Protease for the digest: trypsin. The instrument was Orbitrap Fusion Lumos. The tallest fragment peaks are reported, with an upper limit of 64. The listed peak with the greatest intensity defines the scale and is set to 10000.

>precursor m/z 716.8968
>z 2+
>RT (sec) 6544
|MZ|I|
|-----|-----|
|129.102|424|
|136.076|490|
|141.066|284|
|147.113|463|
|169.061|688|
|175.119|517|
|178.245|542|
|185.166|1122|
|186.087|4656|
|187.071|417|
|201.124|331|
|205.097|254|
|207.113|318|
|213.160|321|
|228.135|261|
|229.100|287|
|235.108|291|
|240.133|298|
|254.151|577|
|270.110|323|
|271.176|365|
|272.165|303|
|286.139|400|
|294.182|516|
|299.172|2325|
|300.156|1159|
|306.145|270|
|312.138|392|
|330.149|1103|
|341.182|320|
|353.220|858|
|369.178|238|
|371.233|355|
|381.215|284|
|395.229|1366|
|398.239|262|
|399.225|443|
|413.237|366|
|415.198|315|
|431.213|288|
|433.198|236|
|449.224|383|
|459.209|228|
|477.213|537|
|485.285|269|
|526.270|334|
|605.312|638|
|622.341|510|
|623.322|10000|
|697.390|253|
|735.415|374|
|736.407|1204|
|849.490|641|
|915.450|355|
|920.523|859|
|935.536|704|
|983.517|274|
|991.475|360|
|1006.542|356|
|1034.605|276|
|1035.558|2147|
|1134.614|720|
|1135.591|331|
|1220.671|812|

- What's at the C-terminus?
  Lysine, K.

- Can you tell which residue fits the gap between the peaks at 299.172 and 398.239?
  The interval measures 99.067 and matches valine (V), residue mass 99.068.

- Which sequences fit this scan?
  ANLVDALIPMTFK
Confidence in the match: high, 99%
Other possibilities: n/a

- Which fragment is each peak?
  147.113 y1, 294.182 y2, 395.229 y3, 526.270 y4, 623.322 y5, 736.407 y6, 849.490 y7, 920.523 y8, 1035.558 y9, 1134.614 y10, 186.087 b2, 299.172 b3, 398.239 b4, 697.390 b7, 129.102 y1-H2O, 605.312 y5-H2O, 169.061 b2-NH3, 381.215 b4-NH3, 271.176 a3, 187.071 internal DA, 228.135 internal NL, 229.100 internal PM, 286.139 internal VDA, 300.156 internal DAL, 312.138 internal PMT-H2O, 330.149 internal PMT, 399.225 internal LVDA, 413.237 internal DALI, 477.213 internal PMTF
Another precursor seems to contribute: LVTEVTSHLFPGDVFGEVSLLHNVPR, 4+, precursor 716.38. Ions: 175.119 y1, 213.160 b2, 485.285 y4, 622.341 y5, 1034.605 y9, 1220.671 y11